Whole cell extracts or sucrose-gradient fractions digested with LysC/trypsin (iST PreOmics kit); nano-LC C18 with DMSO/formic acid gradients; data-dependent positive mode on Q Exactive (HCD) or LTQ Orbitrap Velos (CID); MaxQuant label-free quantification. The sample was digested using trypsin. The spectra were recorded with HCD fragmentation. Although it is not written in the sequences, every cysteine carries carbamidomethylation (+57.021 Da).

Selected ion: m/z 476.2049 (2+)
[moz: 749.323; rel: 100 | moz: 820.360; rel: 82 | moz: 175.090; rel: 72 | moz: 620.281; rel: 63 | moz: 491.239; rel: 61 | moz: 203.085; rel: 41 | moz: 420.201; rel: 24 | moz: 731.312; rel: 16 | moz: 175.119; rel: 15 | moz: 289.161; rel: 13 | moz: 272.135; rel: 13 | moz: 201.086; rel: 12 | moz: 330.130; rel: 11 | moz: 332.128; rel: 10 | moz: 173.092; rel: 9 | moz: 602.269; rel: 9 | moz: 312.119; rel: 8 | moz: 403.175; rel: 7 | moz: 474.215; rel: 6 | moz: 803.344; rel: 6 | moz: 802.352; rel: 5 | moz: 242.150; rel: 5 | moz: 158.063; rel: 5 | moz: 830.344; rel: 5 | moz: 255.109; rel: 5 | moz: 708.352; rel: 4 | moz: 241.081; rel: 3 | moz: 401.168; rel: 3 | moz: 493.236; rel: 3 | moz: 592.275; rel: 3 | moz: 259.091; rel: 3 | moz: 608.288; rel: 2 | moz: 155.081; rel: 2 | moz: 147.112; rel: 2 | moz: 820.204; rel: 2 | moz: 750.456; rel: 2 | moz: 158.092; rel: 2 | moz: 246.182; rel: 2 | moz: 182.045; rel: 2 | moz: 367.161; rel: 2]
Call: MAEEAMNR (confidence 99%)
Modified residues: none; Elemental formula: C36H62N12O14S2; Precursor mass error: +0.3 ppm; Explained intensity: 92%; Observed mass: 950.395 Da; Order not shown by the fragments: none
Identified fragments: 175.119 (y1), 289.161 (y2), 420.201 (y3), 491.239 (y4), 620.281 (y5), 749.323 (y6), 820.360 (y7), 203.085 (b2), 332.128 (b3), 158.092 (y1-NH3), 272.135 (y2-NH3), 403.175 (y3-NH3), 474.215 (y4-NH3), 602.269 (y5-H2O), 731.312 (y6-H2O), 802.352 (y7-H2O), 175.090 (a2), 173.092 (int. AE-CO), 201.086 (int. AE), 241.081 (int. EE-H2O), 259.091 (int. EE), 312.119 (int. AEE-H2O), 330.130 (int. AEE), 401.168 (int. AEEA)